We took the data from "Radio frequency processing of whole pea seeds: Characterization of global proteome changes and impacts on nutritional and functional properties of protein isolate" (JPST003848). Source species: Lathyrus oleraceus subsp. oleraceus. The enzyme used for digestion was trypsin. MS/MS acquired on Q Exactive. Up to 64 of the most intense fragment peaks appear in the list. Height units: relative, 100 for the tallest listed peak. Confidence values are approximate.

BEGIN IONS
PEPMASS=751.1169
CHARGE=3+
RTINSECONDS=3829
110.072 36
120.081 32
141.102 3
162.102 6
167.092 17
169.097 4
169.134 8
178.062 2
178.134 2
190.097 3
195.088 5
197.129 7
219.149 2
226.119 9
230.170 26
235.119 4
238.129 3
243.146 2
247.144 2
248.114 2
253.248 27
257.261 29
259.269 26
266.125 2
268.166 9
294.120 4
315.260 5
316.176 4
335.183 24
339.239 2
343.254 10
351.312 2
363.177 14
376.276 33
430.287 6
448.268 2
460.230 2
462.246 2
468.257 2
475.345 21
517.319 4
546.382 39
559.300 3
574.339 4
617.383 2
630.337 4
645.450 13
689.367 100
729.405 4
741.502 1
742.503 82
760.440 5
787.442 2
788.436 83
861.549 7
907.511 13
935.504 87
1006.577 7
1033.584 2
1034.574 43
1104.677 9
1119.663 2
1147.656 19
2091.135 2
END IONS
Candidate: (+229.16)-LSSGDVFVIPAGHPVAVK(+229.16)
Confidence: 99%
Mods: a TMT 6/10/11-plex tag on the N-terminus and a TMT 6/10/11-plex tag on K18; Calculated mass: 2250.3142 Da; Intensity explained: 82%; Cleavages seen: 14 of 17
Peak assignments:
* 689.37 = b5
* 935.50 = b7
* 788.44 = b6
* 742.50 = y5
* 1034.57 = b8
* 546.38 = y3
* 110.07 = immonium H
* 376.28 = y1
* 120.08 = immonium F
* 230.17 = intact tag
* 475.35 = y2
* 1147.66 = b9
* 167.09 = internal-GH-CO
* 363.18 = internal-PAGH
* 645.45 = y4
* 907.51 = a7
* 343.25 = b1
* 268.17 = internal-PVA
* 1104.68 = y9
* 226.12 = internal-PAG
* 169.13 = internal-PV-CO
* 197.13 = internal-PV
* 1006.58 = a8
* 430.29 = b2
* 760.44 = a6
* 315.26 = a1
* 195.09 = internal-GH
* 574.34 = b4
* 517.32 = b3
* 235.12 = internal-HP
* 169.10 = internal-PA
* 559.30 = internal-PAGHPV
* 141.10 = internal-PA-CO
* 460.23 = internal-PAGHP
* 266.13 = internal-AGH
* 247.14 = internal-VF
* 219.15 = internal-VF-CO
* 1119.66 = a9